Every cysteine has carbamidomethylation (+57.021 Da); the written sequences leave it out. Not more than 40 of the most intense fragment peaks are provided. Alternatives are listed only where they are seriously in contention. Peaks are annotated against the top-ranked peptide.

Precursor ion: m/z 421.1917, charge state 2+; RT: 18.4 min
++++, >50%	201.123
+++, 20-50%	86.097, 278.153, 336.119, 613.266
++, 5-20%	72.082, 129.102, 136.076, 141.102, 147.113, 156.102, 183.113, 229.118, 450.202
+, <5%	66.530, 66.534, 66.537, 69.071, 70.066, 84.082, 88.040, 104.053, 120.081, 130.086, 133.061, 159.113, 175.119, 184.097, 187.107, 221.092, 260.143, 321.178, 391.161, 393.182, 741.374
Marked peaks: 147.113: y1 | 278.153: y2 | 393.182: y3 | 450.202: y4 | 613.266: y5 | 229.118: b2 | 129.102: y1-H2O | 130.086: y1-NH3 | 260.143: y2-H2O | 88.040: a1 | 201.123: a2 | 221.092: internal-YG | 336.119: internal-YGD | 84.082: imm K-NH3 | 86.097: imm L/I | 104.053: imm M | 136.076: imm Y
Plausible peptides:
#1 DIYGDMK, 99%
From protein: Potassium binding protein Kbp (MXAN_5478, Q1D152) | Protein's organism: Myxococcus xanthus

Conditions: The sample under study is from Myxococcus xanthus DK 1622. Recorded for this sample: strain: DK1622 derivative. Digest: trypsin. What were the spectra measured on? Q Exactive.